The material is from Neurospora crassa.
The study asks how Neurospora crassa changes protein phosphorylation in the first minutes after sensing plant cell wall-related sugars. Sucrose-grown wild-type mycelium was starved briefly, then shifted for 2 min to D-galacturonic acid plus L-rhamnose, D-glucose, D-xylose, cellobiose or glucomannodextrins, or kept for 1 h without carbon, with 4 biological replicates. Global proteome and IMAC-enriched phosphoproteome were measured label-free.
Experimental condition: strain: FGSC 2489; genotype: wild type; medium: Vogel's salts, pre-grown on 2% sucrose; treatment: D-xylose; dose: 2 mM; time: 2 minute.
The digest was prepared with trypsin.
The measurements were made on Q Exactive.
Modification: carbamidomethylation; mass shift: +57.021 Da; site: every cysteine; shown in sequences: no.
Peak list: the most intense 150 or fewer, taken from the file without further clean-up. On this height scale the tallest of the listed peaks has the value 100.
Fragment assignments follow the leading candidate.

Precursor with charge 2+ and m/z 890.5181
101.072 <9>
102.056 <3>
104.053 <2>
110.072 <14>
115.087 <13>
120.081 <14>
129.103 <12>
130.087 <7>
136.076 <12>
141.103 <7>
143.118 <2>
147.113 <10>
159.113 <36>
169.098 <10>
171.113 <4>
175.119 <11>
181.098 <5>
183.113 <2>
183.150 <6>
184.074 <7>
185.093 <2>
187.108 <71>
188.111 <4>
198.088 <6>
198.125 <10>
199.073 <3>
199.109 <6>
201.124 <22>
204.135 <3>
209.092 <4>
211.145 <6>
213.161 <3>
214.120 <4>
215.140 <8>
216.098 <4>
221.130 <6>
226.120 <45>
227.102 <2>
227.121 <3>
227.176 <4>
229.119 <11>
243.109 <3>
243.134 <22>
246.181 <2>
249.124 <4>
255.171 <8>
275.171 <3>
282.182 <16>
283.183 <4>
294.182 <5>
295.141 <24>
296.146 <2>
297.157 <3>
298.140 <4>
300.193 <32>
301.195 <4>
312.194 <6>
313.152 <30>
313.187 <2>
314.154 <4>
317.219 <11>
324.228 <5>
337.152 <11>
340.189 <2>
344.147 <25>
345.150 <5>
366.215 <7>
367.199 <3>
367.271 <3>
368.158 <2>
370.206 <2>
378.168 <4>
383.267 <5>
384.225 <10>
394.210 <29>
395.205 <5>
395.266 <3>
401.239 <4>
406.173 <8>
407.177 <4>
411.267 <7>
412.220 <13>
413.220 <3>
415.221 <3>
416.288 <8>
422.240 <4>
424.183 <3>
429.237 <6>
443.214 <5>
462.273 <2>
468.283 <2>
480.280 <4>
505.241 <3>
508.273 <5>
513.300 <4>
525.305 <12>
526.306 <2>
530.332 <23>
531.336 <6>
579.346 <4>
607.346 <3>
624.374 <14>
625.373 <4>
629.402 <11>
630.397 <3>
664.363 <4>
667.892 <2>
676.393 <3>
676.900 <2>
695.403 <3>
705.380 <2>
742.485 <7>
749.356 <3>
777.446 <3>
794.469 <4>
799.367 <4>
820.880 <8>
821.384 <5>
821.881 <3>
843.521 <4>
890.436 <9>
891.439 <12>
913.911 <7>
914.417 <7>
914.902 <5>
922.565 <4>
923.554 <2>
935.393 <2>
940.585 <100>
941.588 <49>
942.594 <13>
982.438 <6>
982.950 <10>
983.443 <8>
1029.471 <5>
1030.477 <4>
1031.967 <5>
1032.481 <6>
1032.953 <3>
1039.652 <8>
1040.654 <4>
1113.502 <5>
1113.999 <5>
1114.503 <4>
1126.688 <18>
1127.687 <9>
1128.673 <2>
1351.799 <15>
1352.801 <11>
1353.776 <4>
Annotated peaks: 147.113 (y(1) +K), 317.219 (y(3) +GL), 416.288 (y(4) +V), 530.332 (y(5) +N), 629.402 (y(6) +V), 742.485 (y(7) +L), 940.585 (y(9) +PT), 1039.652 (y(10) +V), 1126.688 (y(11) +S), 1351.799 (y(13) +PQ), 187.108 (b(2) +SV), 300.193 (b(3) +L), 429.237 (b(4) +E), 129.103 (y(1)-H2O), 130.087 (y(1)-NH3), 513.300 (y(5)-NH3), 923.554 (y(9)-NH3), 667.892 (y(13)-NH3²⁺), 169.098 (b(2)-H2O), 282.182 (b(3)-H2O), 508.273 (b(5)-H2O), 159.113 (a(2)), 401.239 (a(4)), 294.182 (internal PTL-H2O), 295.141 (internal PQS-H2O), 312.194 (internal PTL), 313.152 (internal PQS), 313.187 (internal VNV), 340.189 (internal LEP), 384.225 (internal NVGL), 412.220 (internal PQSV), 525.305 (internal PTLVN), 624.374 (internal PTLVNV), 101.072 (Q immonium), 102.056 (E immonium), 188.111 (b(2)+i), 283.183 (b(3)-H2O+i), 296.146 (internal PQS-H2O+i), 301.195 (b(3)+i), 314.154 (internal PQS+i), 413.220 (internal PQSV+i), 526.306 (internal PTLVN+i), 531.336 (y(5)+i), 625.373 (internal PTLVNV+i), 941.588 (y(9)+i), 942.594 (y(9)+2i), 1040.654 (y(10)+i), 1127.687 (y(11)+i), 1352.801 (y(13)+i)
Likeliest peptide: SVLEPQSVPTLVNVGLK [almost certain, 99%]
Modifications: none
Error: +4.2 ppm
Bonds covered: 12 of 16
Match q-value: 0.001
Source protein: Thiamine thiazole synthase (NCU06110, Q1K6I4)
Residues: 4-20
Measured neutral mass: 1779.022 Da
Residues whose order the peaks leave open: S1-V2, P5-Q6, P9-T10, G15-L16